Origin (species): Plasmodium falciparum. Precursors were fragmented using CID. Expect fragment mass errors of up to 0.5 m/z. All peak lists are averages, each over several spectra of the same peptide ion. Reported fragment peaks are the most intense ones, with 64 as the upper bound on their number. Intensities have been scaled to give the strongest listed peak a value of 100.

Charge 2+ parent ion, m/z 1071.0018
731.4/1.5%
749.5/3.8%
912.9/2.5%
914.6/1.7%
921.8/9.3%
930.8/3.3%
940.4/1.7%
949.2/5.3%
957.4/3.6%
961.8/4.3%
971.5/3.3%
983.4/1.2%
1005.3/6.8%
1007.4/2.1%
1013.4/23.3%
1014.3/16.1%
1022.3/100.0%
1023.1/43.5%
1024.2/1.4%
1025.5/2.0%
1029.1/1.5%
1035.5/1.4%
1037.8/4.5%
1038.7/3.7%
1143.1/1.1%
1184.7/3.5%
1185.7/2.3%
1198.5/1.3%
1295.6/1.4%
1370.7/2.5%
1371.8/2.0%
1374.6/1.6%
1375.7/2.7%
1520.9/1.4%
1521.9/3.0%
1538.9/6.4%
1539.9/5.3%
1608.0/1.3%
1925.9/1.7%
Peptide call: GGSPHS[+79.9663]PAWNGYTPLHIAAK
ID confidence: 0.55
Other possibilities: GGS[+79.9663]PHSPAWNGYTPLHIAAK 0.35
Peak labels (top candidate): 749.5 -> y7; 1184.7 -> y11; 1370.7 -> y12; 1538.9 -> y14; 957.4 -> b9; 1521.9 -> y14-NH3; 1608.0 -> y15-H3PO4; 1374.6 -> b13-H2O; 1375.7 -> b13-NH3; 949.2 -> b19-H3PO4^2; 921.8 -> y16^2 or y17-H3PO4^2; 1022.3 -> precursor-H3PO4^2; 1185.7 -> y11 iso1; 1371.8 -> y12 iso1; 1539.9 -> y14 iso1